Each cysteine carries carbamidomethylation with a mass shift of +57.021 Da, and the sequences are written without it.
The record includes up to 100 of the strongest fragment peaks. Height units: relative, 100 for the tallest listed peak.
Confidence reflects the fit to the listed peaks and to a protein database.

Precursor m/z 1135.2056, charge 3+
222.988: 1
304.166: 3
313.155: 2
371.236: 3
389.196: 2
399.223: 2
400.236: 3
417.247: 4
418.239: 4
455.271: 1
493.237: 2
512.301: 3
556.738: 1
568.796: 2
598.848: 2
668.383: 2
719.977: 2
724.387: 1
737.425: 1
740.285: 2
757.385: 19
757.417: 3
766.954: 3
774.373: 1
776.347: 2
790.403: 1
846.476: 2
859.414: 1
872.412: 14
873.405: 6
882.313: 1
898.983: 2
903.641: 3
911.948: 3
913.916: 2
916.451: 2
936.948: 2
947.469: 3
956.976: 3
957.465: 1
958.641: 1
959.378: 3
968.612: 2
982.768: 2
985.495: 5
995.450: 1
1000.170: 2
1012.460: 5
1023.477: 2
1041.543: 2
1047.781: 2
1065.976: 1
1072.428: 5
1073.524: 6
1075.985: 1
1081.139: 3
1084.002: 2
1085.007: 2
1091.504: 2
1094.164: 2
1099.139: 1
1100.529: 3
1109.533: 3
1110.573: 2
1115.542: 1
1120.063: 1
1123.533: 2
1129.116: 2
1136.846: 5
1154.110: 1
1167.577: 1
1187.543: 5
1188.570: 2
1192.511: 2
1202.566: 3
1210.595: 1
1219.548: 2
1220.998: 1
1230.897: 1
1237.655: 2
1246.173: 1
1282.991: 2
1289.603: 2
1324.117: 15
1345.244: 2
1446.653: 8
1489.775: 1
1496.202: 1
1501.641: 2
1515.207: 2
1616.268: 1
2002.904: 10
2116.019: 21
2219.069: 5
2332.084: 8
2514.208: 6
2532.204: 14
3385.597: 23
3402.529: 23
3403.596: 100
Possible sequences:
1. ILDAVPAGHDFTPLMTCYLTDSLDPNELER, 99%
Theoretical neutral mass: 3402.6112 Da | Precursor mass error: -4.8 ppm | Intensity explained: 53% | Backbone bonds with an ion: 15 of 29 | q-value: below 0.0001 | Source protein: Dihydroorotase (pyrC, P05020) | Location: 63-92 | Protein's organism: Escherichia coli | Neutral mass: 3402.595 Da | Residues whose order the peaks leave open: I1-A4, P6-G8, H9-F11, P13-L14, M15-Y18, P25-E27, E29-R30
Fragment matches:
m/z 304.166: y2
m/z 417.247: y3
m/z 757.385: y6
m/z 872.412: y7
m/z 985.495: y8
m/z 1187.543: y10
m/z 1084.002: y18²⁺
m/z 1446.653: y25²⁺
m/z 1496.202: y26²⁺
m/z 512.301: b5
m/z 737.425: b8
m/z 568.796: b11²⁺
m/z 724.387: b14²⁺
m/z 2002.904: b18
m/z 2116.019: b19
m/z 2332.084: b21
m/z 2532.204: b23
m/z 1324.117: b24²⁺
m/z 774.373: y13-NH3²⁺
m/z 2514.208: b23-H2O
m/z 3403.596: prec
m/z 399.223: LDAV internal

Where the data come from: Species listed for the study: Saccharomyces cerevisiae and Escherichia coli str. K-12 substr. W3110. Conditions of this sample: extract: newly synthesised protein eluate (amino acid-blocked streptavidin beads). The peptides result from digestion with trypsin. Measured on Bruker Daltonics timsTOF series.